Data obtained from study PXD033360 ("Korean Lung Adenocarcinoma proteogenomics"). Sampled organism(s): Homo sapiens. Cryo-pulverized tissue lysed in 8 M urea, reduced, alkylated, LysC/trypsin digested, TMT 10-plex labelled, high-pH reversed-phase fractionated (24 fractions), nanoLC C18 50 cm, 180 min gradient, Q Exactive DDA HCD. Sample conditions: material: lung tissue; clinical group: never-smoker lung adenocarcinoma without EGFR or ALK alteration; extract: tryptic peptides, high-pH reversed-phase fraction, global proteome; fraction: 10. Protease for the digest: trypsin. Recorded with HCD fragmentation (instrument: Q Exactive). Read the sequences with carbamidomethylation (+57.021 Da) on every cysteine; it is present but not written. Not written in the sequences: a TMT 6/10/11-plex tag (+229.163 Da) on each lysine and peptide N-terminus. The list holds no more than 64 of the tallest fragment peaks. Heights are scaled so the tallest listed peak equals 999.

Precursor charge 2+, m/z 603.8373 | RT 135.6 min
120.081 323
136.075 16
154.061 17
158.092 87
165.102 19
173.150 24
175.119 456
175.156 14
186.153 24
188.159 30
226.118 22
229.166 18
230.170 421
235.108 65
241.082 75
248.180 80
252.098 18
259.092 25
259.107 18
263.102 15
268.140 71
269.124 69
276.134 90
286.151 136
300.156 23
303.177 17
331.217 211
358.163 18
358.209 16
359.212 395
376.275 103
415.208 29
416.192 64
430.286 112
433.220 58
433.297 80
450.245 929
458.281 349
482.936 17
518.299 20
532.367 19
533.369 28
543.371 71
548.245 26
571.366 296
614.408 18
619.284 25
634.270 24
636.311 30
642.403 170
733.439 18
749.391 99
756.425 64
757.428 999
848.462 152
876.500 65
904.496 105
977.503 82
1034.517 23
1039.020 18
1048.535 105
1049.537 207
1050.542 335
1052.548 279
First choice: EVLADFQR, probability 99%
Formula: C51[13C]4H88N13[15N]O16
Precursor mass error: -0.6 ppm
Bond coverage: 7 of 7
Assignments: 120.081 immonium F, 158.092 y1-NH3, 175.119 y1, 230.170 cleaved tag, 235.108 int(DF-CO), 263.102 int(DF), 276.134 int(FQ), 286.151 y2-NH3, 300.156 int(LAD), 303.177 y2, 331.217 a1, 359.212 b1, 430.286 a2, 433.220 y3-NH3, 450.245 y3, 458.281 b2, 543.371 a3, 548.245 y4-NH3, 571.366 b3, 614.408 a4, 619.284 y5-NH3, 636.311 y5, 642.403 b4, 749.391 y6, 757.428 b5, 848.462 y7, 876.500 a6, 904.496 b6